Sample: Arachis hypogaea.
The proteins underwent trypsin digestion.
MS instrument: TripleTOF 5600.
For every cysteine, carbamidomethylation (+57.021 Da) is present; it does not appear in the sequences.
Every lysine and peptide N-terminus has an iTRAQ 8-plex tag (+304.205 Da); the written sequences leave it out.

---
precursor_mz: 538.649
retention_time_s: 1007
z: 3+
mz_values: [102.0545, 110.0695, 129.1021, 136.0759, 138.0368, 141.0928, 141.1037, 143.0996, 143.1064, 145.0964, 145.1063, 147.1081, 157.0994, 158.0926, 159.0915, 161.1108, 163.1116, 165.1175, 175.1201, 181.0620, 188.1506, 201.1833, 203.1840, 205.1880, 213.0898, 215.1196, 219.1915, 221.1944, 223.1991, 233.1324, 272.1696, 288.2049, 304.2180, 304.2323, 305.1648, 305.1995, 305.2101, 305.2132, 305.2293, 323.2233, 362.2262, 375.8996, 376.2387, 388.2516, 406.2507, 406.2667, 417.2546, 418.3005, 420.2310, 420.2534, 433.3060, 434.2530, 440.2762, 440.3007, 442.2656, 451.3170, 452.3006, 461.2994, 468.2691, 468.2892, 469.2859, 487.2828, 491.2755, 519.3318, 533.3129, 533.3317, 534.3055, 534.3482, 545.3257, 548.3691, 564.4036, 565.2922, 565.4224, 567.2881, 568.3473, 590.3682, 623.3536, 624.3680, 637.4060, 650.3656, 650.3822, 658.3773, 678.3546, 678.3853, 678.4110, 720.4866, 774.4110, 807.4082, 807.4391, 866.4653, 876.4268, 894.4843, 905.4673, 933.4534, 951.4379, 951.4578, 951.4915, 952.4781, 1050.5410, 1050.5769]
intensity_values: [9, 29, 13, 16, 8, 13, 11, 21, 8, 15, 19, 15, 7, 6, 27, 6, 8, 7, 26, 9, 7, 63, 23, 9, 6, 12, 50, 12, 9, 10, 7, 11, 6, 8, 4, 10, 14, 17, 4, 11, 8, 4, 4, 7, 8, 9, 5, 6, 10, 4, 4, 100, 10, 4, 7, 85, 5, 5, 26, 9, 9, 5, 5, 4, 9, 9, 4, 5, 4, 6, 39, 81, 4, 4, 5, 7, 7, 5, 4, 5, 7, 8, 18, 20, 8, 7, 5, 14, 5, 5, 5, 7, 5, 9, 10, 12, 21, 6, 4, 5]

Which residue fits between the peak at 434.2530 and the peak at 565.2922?
The distance between the peaks is 131.0392, which fits the residue mass of methionine (M), 131.0405.

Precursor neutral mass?
1612.925 Da = 3 × (m/z − 1.00728).

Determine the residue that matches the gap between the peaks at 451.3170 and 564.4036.
Gap 113.0866: leucine or isoleucine (L/I), residue mass 113.0841.

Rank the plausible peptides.
1) EMIESGVIK: 99%

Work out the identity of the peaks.
E immonium 102.0545, tag ion 305.2132, a1 406.2667, y1-18 433.3060, b1 434.2530, y1 451.3170, y2 564.4036, b2 565.2922, a3 650.3822, b3 678.3853, y4 720.4866, b4 807.4082, b5-18 876.4268, b6-18 933.4534, b6 951.4915, b7 1050.5410